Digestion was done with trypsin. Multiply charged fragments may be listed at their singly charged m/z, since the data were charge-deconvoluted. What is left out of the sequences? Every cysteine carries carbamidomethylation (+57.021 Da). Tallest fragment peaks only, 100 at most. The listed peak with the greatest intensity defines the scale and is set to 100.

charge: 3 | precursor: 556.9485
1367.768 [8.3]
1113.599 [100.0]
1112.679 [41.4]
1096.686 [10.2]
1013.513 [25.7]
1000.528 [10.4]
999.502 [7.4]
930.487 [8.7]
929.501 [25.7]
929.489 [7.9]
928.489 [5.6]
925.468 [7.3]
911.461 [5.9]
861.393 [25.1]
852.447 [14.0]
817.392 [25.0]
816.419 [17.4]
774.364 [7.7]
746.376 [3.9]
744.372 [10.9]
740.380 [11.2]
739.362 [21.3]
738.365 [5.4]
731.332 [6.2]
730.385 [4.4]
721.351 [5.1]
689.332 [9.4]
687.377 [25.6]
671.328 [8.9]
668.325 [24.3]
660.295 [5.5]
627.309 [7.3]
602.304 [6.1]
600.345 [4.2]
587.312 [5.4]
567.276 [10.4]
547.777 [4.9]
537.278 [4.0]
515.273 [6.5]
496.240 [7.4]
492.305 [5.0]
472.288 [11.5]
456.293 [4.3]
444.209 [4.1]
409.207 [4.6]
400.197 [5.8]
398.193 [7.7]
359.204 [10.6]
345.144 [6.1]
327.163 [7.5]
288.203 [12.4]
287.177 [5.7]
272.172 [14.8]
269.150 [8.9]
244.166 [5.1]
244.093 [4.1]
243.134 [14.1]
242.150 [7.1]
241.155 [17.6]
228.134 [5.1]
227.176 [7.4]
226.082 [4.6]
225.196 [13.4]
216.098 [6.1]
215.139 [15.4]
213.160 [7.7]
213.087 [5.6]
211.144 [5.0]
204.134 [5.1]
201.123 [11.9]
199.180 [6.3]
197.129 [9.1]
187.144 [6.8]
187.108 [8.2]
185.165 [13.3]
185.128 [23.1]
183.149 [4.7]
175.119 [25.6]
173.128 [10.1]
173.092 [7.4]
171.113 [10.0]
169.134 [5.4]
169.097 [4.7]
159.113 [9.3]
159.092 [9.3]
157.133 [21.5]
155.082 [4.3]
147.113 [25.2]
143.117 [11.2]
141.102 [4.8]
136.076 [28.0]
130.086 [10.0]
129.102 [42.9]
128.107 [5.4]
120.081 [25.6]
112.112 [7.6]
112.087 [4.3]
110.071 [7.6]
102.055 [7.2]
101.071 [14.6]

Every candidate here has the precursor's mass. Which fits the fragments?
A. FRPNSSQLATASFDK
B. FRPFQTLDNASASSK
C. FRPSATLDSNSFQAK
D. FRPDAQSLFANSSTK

Best fit: A
The b and y ions that match come to 12 for A, 1 for B, 1 for C and 1 for D.

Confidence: confident
Peak assignments: {"y1-H2O+": 129.102, "immonium F": 120.081, "y1+": 147.113, "b7+": 817.392, "y6+": 668.325, "y7+": 739.362, "immonium Q": 101.071, "y8+": 852.447, "y5+": 567.276, "y1-NH3+": 130.086, "b6+": 689.332, "b6-H2O+": 671.328, "b8+": 930.487, "y4+": 496.240, "b4+": 515.273, "b5+": 602.304, "b7-H2O++": 400.197, "y7-H2O+": 721.351, "y3+": 409.207, "immonium R-NH3": 112.087}